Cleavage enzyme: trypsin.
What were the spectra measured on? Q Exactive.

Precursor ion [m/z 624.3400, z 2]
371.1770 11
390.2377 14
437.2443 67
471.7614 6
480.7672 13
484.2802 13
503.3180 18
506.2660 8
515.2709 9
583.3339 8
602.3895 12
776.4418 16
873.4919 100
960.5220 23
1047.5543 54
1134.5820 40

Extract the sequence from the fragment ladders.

Converting the precursor at m/z 624.3400 (2+) to neutral mass gives 1246.665 Da.

y series (read from the C-terminus; start 19.018, water plus a proton):
y(n) 390.2377: +371.2199 = a gap, left open
y(n) 503.3180: +113.0803 = L/I
y(n) 602.3895: +99.0715 = V
y(n) 776.4418: +174.0523 = tentatively S + S
y(n) 873.4919: +97.0501 = P
y(n) 960.5220: +87.0301 = S
y(n) 1047.5543: +87.0323 = S
y(n) 1134.5820: +87.0277 = S
Last y ion to MH+: 113.09 = L/I

So far the sequence reads LSSSP<174.0523>VL<371.2199>, with masses in place of the unread parts. L is written for L/I.

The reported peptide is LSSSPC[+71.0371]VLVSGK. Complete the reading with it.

- C[+71.0371]: calculated 174.046, observed 174.0523
- VSGK: calculated 371.217, observed 371.2199
Whole peptide: calculated 1246.659 Da, measured 1246.665.

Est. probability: 0.90
Ion assignments:
ion	m/z
y4	390.24
y5	503.32
y6	602.39
y7	776.44
y8	873.49
y8++	437.24
y9	960.52
y9++	480.77
y10	1047.55
y11	1134.58
y9-H2O++	471.76
y10-H2O++	515.27
int PC[+71.0371]V	371.18
int PC[+71.0371]VLV	583.33